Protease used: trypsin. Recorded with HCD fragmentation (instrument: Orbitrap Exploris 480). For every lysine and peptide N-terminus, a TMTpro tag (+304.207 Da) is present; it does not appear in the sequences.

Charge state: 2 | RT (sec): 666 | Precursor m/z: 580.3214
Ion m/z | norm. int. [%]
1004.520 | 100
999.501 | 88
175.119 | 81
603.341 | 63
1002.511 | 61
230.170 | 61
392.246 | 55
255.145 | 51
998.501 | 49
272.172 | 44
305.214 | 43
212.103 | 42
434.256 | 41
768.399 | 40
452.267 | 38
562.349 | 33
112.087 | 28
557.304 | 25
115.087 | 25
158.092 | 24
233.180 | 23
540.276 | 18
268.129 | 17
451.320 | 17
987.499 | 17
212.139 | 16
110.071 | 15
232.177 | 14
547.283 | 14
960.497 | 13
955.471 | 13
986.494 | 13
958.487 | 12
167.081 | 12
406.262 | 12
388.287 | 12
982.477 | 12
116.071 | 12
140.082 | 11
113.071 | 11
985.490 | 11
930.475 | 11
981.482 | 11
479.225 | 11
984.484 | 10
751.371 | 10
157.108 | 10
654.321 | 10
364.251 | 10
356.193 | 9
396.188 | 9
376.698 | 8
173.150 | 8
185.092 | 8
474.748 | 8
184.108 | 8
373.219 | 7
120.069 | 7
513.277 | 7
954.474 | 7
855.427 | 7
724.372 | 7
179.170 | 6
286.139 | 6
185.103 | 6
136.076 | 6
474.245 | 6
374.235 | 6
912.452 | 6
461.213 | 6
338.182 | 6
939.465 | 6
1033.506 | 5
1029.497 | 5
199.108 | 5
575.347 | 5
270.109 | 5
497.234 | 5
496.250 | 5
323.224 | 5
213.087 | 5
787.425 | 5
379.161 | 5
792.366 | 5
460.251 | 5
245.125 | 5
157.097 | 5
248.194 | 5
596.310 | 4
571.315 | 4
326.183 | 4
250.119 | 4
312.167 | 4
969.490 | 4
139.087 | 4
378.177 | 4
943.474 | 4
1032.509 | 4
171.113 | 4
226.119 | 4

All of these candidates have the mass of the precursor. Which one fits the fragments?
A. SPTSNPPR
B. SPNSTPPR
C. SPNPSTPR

Choice C (SPNPSTPR). b and y ions with a match: 4 for A, 6 for B and 9 for C.

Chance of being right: 99%
Annotated peaks:
  112.087 imm(R-NH3)
  157.108 y1-H2O
  158.092 y1-NH3
  175.119 y1
  255.145 y2-NH3
  268.129 int(PST-H2O)
  272.172 y2
  286.139 int(PST)
  305.214 tag ion
  356.193 y3-NH3
  364.251 a1
  373.219 y3
  392.246 b1
  396.188 int(PNPS)
  460.251 y4
  497.234 int(PNPST)
  540.276 y5-NH3
  557.304 y5
  571.315 precursor-H2O++
  575.347 a3
  603.341 b3
  654.321 y6-NH3
  751.371 y7-NH3
  768.399 y7
  787.425 b5